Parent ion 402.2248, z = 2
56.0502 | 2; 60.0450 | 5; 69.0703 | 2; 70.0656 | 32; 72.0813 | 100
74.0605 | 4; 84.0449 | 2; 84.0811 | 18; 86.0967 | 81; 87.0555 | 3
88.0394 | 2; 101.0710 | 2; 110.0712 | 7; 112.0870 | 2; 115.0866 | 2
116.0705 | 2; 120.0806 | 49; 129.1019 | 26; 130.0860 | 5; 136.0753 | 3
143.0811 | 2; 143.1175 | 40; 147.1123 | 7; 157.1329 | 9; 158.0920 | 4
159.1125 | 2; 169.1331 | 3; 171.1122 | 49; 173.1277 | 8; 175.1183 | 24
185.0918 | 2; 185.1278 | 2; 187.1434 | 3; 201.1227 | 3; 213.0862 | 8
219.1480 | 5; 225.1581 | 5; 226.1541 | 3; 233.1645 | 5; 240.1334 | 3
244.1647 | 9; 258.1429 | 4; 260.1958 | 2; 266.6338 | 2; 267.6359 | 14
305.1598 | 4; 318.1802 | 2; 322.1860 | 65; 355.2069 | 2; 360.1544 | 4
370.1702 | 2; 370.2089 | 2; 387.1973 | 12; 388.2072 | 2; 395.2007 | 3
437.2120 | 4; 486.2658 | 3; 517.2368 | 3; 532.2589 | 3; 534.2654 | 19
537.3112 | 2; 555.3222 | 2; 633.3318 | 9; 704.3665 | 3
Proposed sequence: VAVPDFR (confident)
PTMs: none; Molecular formula: C37H58N10O10; Monoisotopic mass: 802.4337 Da; Bond coverage: 6 of 6; Protein's organism: Phaeodactylum tricornutum
Peak labels: 72.0813 immonium V; 322.1860 y2; 120.0806 immonium F; 171.1122 b2; 143.1175 a2; 70.0656 immonium P; 175.1183 y1; 534.2654 y4; 267.6359 y4^2; 633.3318 y5; 213.0862 internal-PD; 360.1544 internal-PDF; 158.0920 y1-17; 437.2120 y3; 305.1598 y2-17; 704.3665 y6; 517.2368 y4-17; 88.0394 immonium D; 112.0870 immonium R-17; 185.0918 internal-PD-28

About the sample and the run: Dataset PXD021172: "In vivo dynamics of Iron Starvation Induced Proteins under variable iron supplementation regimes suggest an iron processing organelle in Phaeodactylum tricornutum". Species of origin: Phaeodactylum tricornutum. Conditions of this sample: material: cells. The proteins had been digested by trypsin. For these measurements the instrument was Q Exactive Plus.